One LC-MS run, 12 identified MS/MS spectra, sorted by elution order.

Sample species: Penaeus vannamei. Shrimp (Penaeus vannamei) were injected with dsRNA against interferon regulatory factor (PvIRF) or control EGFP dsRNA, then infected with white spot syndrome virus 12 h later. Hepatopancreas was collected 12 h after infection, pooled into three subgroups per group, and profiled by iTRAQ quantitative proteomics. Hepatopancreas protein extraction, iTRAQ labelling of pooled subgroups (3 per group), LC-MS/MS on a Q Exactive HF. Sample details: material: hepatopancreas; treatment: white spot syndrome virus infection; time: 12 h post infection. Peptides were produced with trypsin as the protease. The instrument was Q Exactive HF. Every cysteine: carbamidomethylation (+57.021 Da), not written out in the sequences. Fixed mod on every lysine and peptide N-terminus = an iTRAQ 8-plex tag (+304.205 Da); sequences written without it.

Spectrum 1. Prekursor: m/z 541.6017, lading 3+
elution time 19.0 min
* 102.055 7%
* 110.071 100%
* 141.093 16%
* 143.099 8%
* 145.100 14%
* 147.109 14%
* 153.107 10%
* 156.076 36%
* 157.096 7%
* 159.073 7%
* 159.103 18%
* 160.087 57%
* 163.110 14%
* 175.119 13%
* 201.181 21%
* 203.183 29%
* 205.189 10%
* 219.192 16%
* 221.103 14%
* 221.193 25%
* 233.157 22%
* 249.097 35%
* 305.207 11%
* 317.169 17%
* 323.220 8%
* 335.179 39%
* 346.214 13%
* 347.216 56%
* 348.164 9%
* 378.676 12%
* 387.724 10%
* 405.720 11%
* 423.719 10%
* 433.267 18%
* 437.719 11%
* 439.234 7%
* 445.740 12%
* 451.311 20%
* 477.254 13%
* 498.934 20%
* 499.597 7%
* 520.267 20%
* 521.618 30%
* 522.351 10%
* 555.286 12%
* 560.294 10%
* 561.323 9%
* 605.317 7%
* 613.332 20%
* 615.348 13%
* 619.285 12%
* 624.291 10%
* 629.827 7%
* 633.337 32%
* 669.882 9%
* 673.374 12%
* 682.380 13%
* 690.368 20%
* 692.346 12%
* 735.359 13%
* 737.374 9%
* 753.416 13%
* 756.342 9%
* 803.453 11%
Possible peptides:
1. QQELHDM[Oxidation]M[Oxidation]VR (98%)
Modifications: oxidation on M7 and oxidation on M8; Molecular formula: C59[13C]7H111N20[15N]O22S2; Cleavages seen: 5 of 9; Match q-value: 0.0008; Protein's organism: Penaeus vannamei; Precursor neutral mass: 1621.783 Da; Order not fixed by the main ion series: H5-V9
Assignments: 175.119 is y1, 433.267 is b1, 561.323 is b2, 690.368 is b3, 803.453 is b4, 619.285 is y5-CH4SO, 756.342 is y6-CH4SO, 520.267 is precursor-CH4SO+++, 102.055 is imm(E), 110.071 is imm(H)

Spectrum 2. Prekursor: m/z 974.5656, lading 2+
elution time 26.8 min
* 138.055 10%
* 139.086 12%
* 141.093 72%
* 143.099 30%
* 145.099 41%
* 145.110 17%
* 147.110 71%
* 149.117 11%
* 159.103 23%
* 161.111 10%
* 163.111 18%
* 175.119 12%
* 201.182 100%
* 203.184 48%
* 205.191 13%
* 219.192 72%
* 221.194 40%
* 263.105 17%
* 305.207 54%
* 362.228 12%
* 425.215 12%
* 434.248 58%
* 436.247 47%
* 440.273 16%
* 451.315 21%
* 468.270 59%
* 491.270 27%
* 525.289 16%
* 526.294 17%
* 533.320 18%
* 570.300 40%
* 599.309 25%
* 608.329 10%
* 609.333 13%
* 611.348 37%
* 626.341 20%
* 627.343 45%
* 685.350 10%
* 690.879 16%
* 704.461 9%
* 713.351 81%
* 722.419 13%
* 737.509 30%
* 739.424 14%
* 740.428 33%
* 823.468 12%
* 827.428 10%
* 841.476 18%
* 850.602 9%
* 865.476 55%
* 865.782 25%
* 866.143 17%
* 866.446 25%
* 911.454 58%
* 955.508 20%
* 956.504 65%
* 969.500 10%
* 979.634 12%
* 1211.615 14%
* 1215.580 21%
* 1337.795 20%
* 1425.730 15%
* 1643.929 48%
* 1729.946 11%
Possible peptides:
1. KLEAATDCK (90%)
Modifications: only the fixed ones; Molecular formula: C63[13C]21H146N21[15N]3O25S; Cleavages seen: 6 of 8; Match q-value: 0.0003; Precursor neutral mass: 1947.117 Da; Order not fixed by the main ion series: T6-D7
Assignments: 451.315 is y1, 611.348 is y2, 827.428 is y4, 969.500 is y6, 1211.615 is y8, 737.509 is b1, 850.602 is b2, 979.634 is b3, 1337.795 is b7

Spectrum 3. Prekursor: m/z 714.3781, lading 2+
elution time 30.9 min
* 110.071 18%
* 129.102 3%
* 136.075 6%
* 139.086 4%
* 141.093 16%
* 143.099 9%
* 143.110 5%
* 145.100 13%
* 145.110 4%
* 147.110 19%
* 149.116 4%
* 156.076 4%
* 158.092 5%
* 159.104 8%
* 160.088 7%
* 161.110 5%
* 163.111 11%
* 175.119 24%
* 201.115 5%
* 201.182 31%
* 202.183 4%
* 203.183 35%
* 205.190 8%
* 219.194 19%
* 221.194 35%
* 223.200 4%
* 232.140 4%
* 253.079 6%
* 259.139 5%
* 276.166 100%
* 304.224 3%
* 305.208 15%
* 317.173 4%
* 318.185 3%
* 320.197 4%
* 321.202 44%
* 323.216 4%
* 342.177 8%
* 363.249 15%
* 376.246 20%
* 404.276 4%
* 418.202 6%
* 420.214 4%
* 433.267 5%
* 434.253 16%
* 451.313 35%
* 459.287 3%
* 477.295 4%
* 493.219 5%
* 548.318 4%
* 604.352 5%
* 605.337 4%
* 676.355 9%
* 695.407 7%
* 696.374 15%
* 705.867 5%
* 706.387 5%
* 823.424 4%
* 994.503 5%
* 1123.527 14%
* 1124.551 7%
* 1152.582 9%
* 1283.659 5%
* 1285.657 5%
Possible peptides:
1. ENQFTIDTR (99%)
Modifications: only the fixed ones; Molecular formula: C54[13C]7H98N17[15N]O21; Cleavages seen: 5 of 8; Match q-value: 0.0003; Protein's organism: Penaeus vannamei; Precursor neutral mass: 1426.742 Da; Order not fixed by the main ion series: N2-Q3, T5-D7
Assignments: 175.119 is y1, 276.166 is y2, 434.253 is b1, 676.355 is b3, 823.424 is b4, 1152.582 is b7, 158.092 is y1-NH3, 259.139 is y2-NH3, 705.867 is precursor-NH3++

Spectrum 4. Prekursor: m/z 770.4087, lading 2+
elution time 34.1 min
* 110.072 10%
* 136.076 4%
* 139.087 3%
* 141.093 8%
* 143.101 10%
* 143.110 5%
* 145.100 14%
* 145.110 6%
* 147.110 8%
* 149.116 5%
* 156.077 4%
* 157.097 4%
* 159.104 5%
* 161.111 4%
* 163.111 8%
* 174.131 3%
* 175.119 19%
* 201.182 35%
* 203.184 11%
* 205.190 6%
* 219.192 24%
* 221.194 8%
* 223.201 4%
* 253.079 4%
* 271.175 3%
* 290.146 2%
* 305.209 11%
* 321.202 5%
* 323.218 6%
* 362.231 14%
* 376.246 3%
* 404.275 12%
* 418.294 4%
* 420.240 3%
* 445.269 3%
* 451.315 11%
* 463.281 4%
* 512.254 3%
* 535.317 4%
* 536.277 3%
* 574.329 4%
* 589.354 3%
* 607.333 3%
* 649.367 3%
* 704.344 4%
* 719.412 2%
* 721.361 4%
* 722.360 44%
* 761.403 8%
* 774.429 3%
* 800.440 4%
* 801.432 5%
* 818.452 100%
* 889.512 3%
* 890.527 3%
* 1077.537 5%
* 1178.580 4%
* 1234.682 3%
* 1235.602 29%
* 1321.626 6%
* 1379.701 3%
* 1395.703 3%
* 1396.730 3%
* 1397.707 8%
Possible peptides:
1. GTGSDPFGAGTIR (99%)
Modifications: only the fixed ones; Molecular formula: C59[13C]7H106N19[15N]O22; Cleavages seen: 6 of 12; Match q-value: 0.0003; Protein's organism: Penaeus vannamei; Precursor neutral mass: 1538.803 Da; Order not fixed by the main ion series: G3-S4, P6-F7, G8-I12
Assignments: 175.119 is y1, 574.329 is y6, 818.452 is y8, 1077.537 is y11, 1178.580 is y12, 362.231 is b1, 463.281 is b2, 607.333 is b4, 722.360 is b5, 271.175 is y2-NH3, 800.440 is y8-H2O, 801.432 is y8-NH3, 445.269 is b2-H2O, 704.344 is b5-H2O, 761.403 is precursor-H2O++

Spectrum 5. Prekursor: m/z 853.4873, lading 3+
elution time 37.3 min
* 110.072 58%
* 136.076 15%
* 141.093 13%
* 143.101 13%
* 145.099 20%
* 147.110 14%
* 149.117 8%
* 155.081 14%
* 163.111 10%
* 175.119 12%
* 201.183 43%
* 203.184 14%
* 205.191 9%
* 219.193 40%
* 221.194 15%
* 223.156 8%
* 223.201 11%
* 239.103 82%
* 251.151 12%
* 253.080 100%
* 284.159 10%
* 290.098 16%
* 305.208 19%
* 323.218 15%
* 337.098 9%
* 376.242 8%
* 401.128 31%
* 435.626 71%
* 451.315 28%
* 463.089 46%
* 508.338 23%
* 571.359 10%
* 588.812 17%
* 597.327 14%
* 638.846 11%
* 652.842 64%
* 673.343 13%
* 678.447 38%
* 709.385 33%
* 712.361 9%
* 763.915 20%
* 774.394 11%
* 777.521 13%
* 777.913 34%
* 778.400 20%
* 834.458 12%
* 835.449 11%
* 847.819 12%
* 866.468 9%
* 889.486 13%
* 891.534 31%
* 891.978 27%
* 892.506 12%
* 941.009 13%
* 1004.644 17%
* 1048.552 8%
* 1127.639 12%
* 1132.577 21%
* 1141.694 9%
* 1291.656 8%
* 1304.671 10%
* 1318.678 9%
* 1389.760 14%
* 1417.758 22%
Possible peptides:
1. RSELEEQQLHLNVGLGK (99%)
Modifications: only the fixed ones; Molecular formula: C97[13C]14H188N32[15N]2O34; Cleavages seen: 10 of 16; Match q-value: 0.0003; Protein's organism: Penaeus vannamei; Precursor neutral mass: 2557.440 Da; Order not fixed by the main ion series: R1-E6, G14-L15
Assignments: 451.315 is y1, 508.338 is y2, 678.447 is y4, 777.521 is y5, 1004.644 is y7, 1141.694 is y8, 571.359 is y8++, 1048.552 is b6, 588.812 is b7++, 1304.671 is b8, 652.842 is b8++, 1417.758 is b9, 709.385 is b9++, 777.913 is b10++, 834.458 is b11++, 941.009 is b13++, 1389.760 is a9, 847.819 is precursor-NH3+++, 110.072 is imm(H)

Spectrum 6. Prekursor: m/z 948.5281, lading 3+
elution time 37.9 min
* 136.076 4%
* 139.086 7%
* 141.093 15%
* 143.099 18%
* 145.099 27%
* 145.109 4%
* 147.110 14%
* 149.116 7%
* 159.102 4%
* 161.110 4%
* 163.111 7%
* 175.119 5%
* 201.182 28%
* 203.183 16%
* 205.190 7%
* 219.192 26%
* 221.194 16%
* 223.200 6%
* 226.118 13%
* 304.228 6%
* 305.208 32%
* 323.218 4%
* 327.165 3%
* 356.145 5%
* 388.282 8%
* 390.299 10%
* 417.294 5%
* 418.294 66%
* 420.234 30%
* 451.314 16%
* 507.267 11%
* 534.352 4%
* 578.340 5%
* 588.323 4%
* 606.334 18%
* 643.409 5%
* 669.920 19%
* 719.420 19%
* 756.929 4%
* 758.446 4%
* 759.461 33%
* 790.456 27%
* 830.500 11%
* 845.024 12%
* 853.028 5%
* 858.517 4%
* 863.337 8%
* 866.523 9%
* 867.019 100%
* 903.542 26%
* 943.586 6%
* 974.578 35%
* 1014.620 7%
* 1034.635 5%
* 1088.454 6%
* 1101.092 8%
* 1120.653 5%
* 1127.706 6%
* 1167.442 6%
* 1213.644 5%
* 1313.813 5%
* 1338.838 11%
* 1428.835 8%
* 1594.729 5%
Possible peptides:
1. IPQPEEGATYDPMLNKK (90%)
Modifications: only the fixed ones; Molecular formula: C106[13C]21H207N30[15N]3O37S; Cleavages seen: 4 of 16; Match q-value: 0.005; Protein's organism: Penaeus vannamei; Precursor neutral mass: 2842.562 Da; Order not fixed by the main ion series: P2-Q3, P4-D11, P12-K16
Assignments: 451.314 is y1, 1338.838 is y6, 669.920 is y6++, 1101.092 is y14++, 1213.644 is y16++, 418.294 is b1, 643.409 is b3, 390.299 is a1, 136.076 is imm(Y)

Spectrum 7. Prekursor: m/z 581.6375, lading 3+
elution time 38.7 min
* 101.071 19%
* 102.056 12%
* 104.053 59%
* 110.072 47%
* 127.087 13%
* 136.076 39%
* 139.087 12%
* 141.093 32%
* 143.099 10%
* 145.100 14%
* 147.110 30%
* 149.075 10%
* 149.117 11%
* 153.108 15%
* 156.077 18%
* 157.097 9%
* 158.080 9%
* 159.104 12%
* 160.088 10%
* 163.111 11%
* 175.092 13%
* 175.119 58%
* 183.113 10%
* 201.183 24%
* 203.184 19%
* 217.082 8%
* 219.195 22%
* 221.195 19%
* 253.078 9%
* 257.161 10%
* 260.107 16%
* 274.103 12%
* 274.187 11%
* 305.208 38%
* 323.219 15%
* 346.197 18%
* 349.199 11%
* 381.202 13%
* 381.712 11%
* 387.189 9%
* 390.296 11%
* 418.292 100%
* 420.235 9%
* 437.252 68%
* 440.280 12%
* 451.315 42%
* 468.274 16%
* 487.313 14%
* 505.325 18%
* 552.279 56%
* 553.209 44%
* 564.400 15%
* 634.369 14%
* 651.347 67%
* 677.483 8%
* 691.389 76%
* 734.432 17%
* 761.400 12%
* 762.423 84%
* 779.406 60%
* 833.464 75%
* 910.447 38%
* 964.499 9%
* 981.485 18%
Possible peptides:
1. ISEGAAMQVDYVR (99%)
Modifications: only the fixed ones; Molecular formula: C68[13C]7H123N20[15N]O24S; Cleavages seen: 12 of 12; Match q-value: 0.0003; Precursor neutral mass: 1741.891 Da; Order not fixed by the main ion series: none
Assignments: 175.119 is y1, 274.187 is y2, 437.252 is y3, 552.279 is y4, 651.347 is y5, 779.406 is y6, 910.447 is y7, 981.485 is y8, 418.292 is b1, 505.325 is b2, 634.369 is b3, 691.389 is b4, 762.423 is b5, 833.464 is b6, 964.499 is b7, 257.161 is y2-NH3, 761.400 is y6-H2O, 381.202 is y6-H2O++, 487.313 is b2-H2O, 390.296 is a1, 734.432 is a5, 217.082 is int SE, 260.107 is int MQ, 274.103 is int SEG, 101.071 is imm(Q), 102.056 is imm(E), 104.053 is imm(M), 136.076 is imm(Y)

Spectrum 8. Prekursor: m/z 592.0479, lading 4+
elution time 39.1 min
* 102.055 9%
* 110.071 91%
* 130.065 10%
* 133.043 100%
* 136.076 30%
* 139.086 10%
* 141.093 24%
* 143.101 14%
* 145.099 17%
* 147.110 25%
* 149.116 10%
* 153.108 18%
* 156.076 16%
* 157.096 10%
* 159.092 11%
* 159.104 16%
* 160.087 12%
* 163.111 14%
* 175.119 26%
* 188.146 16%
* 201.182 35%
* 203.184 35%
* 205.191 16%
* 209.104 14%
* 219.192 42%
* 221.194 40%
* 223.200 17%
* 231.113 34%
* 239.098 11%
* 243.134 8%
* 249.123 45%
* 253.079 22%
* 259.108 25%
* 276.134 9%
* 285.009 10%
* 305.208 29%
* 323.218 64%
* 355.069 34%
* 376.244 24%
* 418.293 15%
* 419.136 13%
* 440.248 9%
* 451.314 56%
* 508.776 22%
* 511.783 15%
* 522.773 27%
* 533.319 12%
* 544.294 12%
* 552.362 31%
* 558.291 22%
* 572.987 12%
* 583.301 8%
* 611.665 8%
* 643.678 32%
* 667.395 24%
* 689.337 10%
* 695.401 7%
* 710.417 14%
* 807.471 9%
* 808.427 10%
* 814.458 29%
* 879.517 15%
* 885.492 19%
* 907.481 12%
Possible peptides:
1. EFCPDGSFVHAFDTK (90%)
Modifications: only the fixed ones; Molecular formula: C93[13C]14H157N25[15N]2O31S; Cleavages seen: 6 of 14; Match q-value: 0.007; Protein's organism: Penaeus vannamei; Precursor neutral mass: 2364.162 Da; Order not fixed by the main ion series: E1-V9
Assignments: 451.314 is y1, 552.362 is y2, 667.395 is y3, 814.458 is y4, 885.492 is y5, 511.783 is y6++, 102.055 is imm(E), 110.071 is imm(H), 133.043 is imm(C(cam)), 305.208 is tag ion

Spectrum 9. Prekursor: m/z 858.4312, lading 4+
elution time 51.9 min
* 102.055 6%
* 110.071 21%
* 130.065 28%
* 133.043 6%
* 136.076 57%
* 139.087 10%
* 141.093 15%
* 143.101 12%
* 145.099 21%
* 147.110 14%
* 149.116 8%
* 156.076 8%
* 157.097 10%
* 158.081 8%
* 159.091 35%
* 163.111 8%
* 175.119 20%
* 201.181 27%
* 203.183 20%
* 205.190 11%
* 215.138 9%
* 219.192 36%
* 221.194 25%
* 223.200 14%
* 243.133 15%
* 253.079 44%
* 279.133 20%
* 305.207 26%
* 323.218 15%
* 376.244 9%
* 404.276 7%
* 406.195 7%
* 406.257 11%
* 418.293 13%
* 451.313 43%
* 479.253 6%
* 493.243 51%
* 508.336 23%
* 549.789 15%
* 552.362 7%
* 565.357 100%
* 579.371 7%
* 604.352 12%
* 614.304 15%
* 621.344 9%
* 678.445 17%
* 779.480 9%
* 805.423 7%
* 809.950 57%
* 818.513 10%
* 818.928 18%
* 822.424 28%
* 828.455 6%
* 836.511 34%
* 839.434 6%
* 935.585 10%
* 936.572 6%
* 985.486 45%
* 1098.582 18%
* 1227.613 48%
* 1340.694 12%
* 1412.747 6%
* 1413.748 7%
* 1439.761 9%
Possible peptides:
1. TSQSNYIEIVSNDSGCWSYVGTIGGK (99%)
Modifications: only the fixed ones; Molecular formula: C135[13C]14H232N38[15N]2O50S; Cleavages seen: 15 of 25; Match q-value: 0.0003; Precursor neutral mass: 3429.696 Da; Order not fixed by the main ion series: S2-Q3, S4-N5, S11-Y19
Assignments: 451.313 is y1, 508.336 is y2, 565.357 is y3, 678.445 is y4, 779.480 is y5, 836.511 is y6, 935.585 is y7, 406.257 is b1, 621.344 is b3, 822.424 is b5, 985.486 is b6, 1098.582 is b7, 1227.613 is b8, 1340.694 is b9, 1439.761 is b10, 818.513 is y6-H2O, 157.097 is int VG, 215.138 is int TI, 243.133 is int IE, 406.195 is int YIE, 102.055 is imm(E), 133.043 is imm(C(cam)), 136.076 is imm(Y), 159.091 is imm(W)

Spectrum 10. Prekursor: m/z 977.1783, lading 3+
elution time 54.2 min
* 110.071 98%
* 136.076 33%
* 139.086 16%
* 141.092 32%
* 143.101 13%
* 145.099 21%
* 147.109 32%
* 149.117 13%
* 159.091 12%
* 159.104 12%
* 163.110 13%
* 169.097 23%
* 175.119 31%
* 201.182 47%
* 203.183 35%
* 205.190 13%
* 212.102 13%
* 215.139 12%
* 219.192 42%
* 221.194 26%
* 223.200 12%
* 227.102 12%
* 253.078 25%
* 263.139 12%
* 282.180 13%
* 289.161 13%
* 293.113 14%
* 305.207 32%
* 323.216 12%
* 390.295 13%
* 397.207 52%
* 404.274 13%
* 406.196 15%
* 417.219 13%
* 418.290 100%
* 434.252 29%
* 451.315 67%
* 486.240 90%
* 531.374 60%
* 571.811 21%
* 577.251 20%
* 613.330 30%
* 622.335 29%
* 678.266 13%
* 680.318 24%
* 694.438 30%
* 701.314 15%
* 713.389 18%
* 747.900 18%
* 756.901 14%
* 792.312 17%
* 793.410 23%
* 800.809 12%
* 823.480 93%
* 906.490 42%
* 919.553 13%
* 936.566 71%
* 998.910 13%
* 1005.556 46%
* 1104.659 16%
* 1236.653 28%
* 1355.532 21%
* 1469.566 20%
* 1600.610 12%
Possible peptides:
1. EMDLLVHTLSSYPEMNNSIK (90%)
Modifications: only the fixed ones; Molecular formula: C114[13C]14H209N31[15N]2O40S2; Cleavages seen: 9 of 19; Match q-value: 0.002; Protein's organism: Penaeus vannamei; Precursor neutral mass: 2928.513 Da; Order not fixed by the main ion series: M2-D3, L9-Y12, P13-I19
Assignments: 451.315 is y1, 1236.653 is y8, 434.252 is b1, 680.318 is b3, 793.410 is b4, 906.490 is b5, 1005.556 is b6, 571.811 is b7++, 622.335 is b8++, 613.330 is b8-H2O++, 713.389 is b10-H2O++, 756.901 is b11-H2O++, 110.071 is imm(H), 136.076 is imm(Y)

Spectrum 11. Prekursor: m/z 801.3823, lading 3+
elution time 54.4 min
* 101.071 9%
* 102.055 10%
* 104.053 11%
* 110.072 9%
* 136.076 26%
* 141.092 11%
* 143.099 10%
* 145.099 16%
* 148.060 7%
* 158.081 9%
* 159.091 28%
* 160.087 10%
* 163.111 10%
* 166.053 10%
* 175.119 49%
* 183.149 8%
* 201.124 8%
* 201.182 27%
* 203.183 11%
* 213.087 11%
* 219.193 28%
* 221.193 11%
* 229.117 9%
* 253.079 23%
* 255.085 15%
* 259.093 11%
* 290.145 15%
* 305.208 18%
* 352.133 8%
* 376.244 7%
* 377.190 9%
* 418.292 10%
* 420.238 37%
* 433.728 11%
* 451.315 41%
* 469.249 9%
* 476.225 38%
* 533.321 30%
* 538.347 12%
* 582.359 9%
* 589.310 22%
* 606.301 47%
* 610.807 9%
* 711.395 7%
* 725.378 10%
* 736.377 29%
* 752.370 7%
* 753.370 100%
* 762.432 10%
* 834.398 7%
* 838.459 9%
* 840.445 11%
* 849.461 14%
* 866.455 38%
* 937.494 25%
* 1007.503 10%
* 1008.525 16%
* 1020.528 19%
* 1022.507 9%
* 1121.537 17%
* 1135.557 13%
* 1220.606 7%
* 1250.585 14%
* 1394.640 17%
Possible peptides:
1. DGEFIAAGSDDGNLFIWDR (90%)
Modifications: only the fixed ones; Molecular formula: C100[13C]7H156N27[15N]O35; Cleavages seen: 15 of 18; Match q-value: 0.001; Protein's organism: Penaeus vannamei; Precursor neutral mass: 2401.125 Da; Order not fixed by the main ion series: G2-E3, G8-S9, G12-N13
Assignments: 175.119 is y1, 290.145 is y2, 476.225 is y3, 589.310 is y4, 736.377 is y5, 849.461 is y6, 1020.528 is y8, 1135.557 is y9, 1250.585 is y10, 1394.640 is y12, 420.238 is b1, 606.301 is b3, 753.370 is b4, 866.455 is b5, 937.494 is b6, 1008.525 is b7, 725.378 is a4, 838.459 is a5, 102.055 is imm(E), 159.091 is imm(W)

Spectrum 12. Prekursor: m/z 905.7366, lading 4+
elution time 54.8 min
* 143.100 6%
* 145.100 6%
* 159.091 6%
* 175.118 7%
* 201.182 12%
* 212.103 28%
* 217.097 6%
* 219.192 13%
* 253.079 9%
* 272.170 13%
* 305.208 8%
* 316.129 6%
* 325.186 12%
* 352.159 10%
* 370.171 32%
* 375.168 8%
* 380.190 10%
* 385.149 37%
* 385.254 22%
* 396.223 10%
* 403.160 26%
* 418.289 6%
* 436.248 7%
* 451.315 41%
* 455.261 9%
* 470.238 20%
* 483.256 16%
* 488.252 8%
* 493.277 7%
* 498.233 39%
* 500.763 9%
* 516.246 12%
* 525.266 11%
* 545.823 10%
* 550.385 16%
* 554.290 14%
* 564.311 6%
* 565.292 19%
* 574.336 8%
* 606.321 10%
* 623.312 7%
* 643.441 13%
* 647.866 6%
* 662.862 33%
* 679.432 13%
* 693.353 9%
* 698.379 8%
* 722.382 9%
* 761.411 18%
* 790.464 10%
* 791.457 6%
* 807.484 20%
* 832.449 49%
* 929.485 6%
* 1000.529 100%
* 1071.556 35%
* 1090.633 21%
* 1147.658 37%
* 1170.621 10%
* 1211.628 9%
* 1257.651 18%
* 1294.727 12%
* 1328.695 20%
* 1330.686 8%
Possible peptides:
1. MEPVAPAPNLAEVSVPGSQIASVAPNAFADLPR (90%)
Modifications: only the fixed ones; Molecular formula: C154[13C]7H259N42[15N]O49S; Cleavages seen: 14 of 32; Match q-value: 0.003; Protein's organism: Penaeus vannamei; Precursor neutral mass: 3618.917 Da; Order not fixed by the main ion series: P3-V4, P6-A7, P8-N9, L10-I20, P25-D30
Assignments: 175.118 is y1, 272.170 is y2, 385.254 is y3, 500.763 is y9++, 1071.556 is y10, 1170.621 is y11, 1257.651 is y12, 1328.695 is y13, 436.248 is b1, 565.292 is b2, 761.411 is b4, 832.449 is b5, 1000.529 is b7, 1211.628 is b9, 483.256 is y4-NH3, 554.290 is y5-NH3, 325.186 is int PNL, 370.171 is int PGSQ, 380.190 is int PAPN, 396.223 is int APNL, 493.277 is int PAPNL, 525.266 is int PNLAE, 564.311 is int PAPNLA